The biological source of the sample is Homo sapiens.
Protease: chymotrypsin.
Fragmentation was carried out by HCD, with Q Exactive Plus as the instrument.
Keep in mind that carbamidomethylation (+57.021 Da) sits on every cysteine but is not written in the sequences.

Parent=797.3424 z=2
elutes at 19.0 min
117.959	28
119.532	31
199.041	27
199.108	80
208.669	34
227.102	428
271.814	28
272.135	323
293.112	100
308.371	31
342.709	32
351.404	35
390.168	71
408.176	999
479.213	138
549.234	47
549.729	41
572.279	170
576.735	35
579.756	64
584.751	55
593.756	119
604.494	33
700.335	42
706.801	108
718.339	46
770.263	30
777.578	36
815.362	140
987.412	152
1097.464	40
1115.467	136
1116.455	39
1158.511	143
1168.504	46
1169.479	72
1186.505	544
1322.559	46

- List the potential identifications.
  RN(deam)GKDQDGDQAPEY, probability 90%; alternatively R(cit)NGKDQDGDQAPEY, probability 5%

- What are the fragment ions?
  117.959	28 ?
119.532	31 ?
199.041	27 ?
199.108	80 internal-PE-CO
208.669	34 ?
227.102	428 internal-PE
271.814	28 ?
272.135	323 b2
293.112	100 y2-H2O
308.371	31 ?
342.709	32 ?
351.404	35 ?
390.168	71 y3-H2O
408.176	999 y3
479.213	138 y4
549.234	47 b10-H2O^2+
549.729	41 b10-NH3^2+
572.279	170 b5
576.735	35 ?
579.756	64 ?
584.751	55 b11-H2O^2+
593.756	119 b11^2+
604.494	33 ?
700.335	42 b6
706.801	108 b13^2+
718.339	46 ?
770.263	30 ?
777.578	36 ?
815.362	140 b7
987.412	152 b9
1097.464	40 b10-H2O
1115.467	136 b10
1116.455	39 ?
1158.511	143 a11
1168.504	46 b11-H2O
1169.479	72 b11-NH3
1186.505	544 b11
1322.559	46 y12

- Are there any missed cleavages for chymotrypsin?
  Zero.

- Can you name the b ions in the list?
  b2, b5, b6, b7, b9, b10, b11 and b13.

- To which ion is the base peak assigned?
  Identity of m/z 408.176: y3 - the last 3 residues (PEY), charge 1+.

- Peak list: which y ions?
  y3, y4 and y12.